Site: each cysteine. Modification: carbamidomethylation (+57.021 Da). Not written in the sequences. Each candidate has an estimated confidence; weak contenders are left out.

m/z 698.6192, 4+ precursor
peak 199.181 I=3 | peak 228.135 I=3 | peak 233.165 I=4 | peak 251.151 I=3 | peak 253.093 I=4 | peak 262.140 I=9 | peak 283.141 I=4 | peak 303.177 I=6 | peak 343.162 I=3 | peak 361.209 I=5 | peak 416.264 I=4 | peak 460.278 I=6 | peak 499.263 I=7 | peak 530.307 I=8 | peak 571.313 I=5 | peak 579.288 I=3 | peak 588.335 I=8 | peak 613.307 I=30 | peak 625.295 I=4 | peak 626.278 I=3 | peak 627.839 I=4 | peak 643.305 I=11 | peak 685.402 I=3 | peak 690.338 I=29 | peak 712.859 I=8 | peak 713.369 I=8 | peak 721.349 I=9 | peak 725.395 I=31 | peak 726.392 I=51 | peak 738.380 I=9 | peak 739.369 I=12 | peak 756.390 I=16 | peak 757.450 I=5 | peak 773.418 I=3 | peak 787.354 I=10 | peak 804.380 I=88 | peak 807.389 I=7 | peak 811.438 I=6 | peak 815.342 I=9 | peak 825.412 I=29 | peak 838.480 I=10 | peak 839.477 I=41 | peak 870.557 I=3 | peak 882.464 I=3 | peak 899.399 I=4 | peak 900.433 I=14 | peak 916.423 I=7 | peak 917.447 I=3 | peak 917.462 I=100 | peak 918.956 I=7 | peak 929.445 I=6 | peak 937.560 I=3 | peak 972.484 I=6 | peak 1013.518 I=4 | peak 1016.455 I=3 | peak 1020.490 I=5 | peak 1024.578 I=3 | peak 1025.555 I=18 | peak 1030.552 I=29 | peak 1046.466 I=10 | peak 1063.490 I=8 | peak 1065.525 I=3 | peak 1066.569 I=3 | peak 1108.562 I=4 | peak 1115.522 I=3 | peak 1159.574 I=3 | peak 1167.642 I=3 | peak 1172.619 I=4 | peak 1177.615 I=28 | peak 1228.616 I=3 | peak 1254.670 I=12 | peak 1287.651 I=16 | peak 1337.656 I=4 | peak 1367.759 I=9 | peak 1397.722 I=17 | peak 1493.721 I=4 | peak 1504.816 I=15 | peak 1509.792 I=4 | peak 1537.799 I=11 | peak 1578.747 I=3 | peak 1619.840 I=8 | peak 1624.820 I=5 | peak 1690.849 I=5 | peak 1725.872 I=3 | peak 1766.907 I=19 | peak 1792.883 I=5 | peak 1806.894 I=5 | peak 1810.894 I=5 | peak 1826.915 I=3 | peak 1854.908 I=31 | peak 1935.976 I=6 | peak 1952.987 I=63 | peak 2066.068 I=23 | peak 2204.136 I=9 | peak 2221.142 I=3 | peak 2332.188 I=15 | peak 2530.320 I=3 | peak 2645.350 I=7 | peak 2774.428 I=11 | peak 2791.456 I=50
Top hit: NRLDNIIWFDHLSTEVIHQVVDK
Probability: 99%
Chemical formula: C126H195N35O37; Precursor mass error: +0.9 ppm; Order not fixed by the main ion series: N1-D4
Peak labels: int NI 228.135, int HL 251.151, int DH 253.093, y2 262.140, int LDN 343.162, y3 361.209, y4 460.278, b4 499.263, y5-NH3 571.313, y5 588.335, b5 613.307, y11 2+ 627.839, b11 2+ 712.859, y6 725.395, b6 726.392, y7 838.480, b7 839.477, b22 3+ 882.464, b15-H2O 2+ 918.956, b8 1025.555, y10 1167.642, b9 1172.619, y11 1254.670, b10 1287.651, y12 1367.759, y13 1504.816, a12 1509.792, b12 1537.799, y14 1619.840, b13 1624.820, b14 1725.872, y15 1766.907, a15 1826.915, b15 1854.908, b16-H2O 1935.976, y16 1952.987, y17 2066.068, b18 2204.136, b19 2332.188, b21 2530.320, b22 2645.350, parent 2791.456

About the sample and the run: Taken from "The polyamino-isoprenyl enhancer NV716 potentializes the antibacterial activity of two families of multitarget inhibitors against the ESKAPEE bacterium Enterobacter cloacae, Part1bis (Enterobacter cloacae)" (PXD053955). The sample was obtained from Enterobacter cloacae. Recorded for this sample: strain: ATCC 23355; material: cell lysate; extract: streptavidin enrichment of click-labelled proteins. Digestion was done with trypsin. The peptides were measured on Q Exactive Plus. Peaks come from MaxQuant's processed lists, in which most multiply charged fragments are given as 1+.